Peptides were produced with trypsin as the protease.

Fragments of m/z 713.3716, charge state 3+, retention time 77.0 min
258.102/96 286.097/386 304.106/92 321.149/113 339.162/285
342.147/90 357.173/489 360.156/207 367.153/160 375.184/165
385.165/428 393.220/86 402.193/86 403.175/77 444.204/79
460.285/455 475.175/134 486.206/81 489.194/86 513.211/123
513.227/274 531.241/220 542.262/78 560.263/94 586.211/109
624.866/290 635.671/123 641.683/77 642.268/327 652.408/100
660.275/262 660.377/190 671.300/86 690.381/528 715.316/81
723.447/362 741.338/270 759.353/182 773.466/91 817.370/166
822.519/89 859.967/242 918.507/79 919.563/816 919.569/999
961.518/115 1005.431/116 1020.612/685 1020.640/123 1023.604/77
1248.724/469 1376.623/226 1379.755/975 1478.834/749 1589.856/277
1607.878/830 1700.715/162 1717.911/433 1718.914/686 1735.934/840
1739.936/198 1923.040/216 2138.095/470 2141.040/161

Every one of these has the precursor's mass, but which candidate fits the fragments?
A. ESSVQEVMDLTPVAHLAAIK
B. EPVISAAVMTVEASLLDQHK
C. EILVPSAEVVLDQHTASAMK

Option A: ESSVQEVMDLTPVAHLAAIK.

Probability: 0.99
Marked peaks:
ion	m/z
y6	652.408
y7	723.447
y8	822.519
y9	919.569
y9^2	460.285
y10	1020.612
y12	1248.724
y12^2	624.866
y13	1379.755
y13^2	690.381
y14	1478.834
y15	1607.878
y16	1735.934
y18^2	961.518
b3	304.106
b4	403.175
b5	531.241
b6	660.275
b7	759.353
b9	1005.431
y15-18	1589.856
y16-18	1717.911
y16-17	1718.914
y16-17^2	859.967
b3-18	286.097
b4-18	385.165
b5-18	513.227
b6-18	642.268
b7-18	741.338
a4	375.184
p	2138.095
int(VQE-18)	339.162
int(EVM-18)	342.147
int(VQE)	357.173
int(EVM)	360.156
int(AHLA)	393.220
int(SSVQ)	402.193
int(SVQE)	444.204